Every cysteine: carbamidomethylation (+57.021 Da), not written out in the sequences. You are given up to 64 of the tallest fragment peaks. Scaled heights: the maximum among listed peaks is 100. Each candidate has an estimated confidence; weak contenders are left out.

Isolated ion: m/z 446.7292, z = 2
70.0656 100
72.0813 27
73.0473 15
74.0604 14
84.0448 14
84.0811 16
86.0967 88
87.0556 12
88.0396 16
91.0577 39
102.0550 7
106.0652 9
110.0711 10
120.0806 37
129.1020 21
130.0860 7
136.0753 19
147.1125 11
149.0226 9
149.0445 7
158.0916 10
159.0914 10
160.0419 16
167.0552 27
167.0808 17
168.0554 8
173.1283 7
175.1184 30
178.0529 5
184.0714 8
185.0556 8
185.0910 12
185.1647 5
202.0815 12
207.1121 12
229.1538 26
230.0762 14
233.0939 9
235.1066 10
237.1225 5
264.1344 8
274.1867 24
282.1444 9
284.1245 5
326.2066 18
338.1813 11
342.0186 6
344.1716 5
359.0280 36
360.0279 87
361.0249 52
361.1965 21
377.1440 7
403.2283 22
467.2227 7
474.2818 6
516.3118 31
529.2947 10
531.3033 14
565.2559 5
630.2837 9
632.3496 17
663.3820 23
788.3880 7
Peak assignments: 86.0967 -> immonium L/I, 120.0806 -> immonium F, 516.3118 -> y4, 175.1184 -> y1, 72.0813 -> immonium V, 274.1867 -> y2, 663.3820 -> y5, 403.2283 -> y3, 88.0396 -> immonium D, 84.0448 -> immonium E-H2O, 230.0762 -> b2, 202.0815 -> a2, 87.0556 -> a1, 158.0916 -> y1-NH3, 102.0550 -> immonium E, 377.1440 -> b3
Best hit: NDFLEVR
P(correct): 0.99
Modified residues: none; Monoisotopic mass: 891.4450 Da; Precursor error: -1.3 ppm; Matched intensity: 32%; Cleavages seen: 5 of 6; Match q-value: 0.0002; Measured neutral mass: 891.444 Da

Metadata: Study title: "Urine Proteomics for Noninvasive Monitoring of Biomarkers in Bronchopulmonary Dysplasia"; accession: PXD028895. Source organism: Homo sapiens. Feasibility study of urine proteomics in extremely low gestational age newborns at risk for bronchopulmonary dysplasia, using urine collected within 72 hours of birth. About half of the infants later developed bronchopulmonary dysplasia and half served as controls. Experimental condition: material: urine; time: within 72 hours of birth; extract: MStern Blotting tryptic digest. The peptides come from proteins digested with trypsin. Instrument used: Q Exactive. Fragmentation used: HCD.